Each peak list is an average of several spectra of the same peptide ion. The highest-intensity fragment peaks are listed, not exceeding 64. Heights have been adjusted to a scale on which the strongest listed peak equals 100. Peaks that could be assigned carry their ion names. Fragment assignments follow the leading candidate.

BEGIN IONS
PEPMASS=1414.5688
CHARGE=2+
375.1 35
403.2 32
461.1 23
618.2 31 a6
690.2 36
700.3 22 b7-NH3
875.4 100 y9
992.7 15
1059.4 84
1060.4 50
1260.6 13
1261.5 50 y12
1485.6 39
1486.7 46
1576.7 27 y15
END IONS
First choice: GWSDAEAGFSDEAEDEQEWSGGNGAAR
Est. probability: 0.60

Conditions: The sample analysed here came from Zea mays. MS2 fragmentation method: HCD. Fragment masses are of low resolution, good to about 0.5 m/z.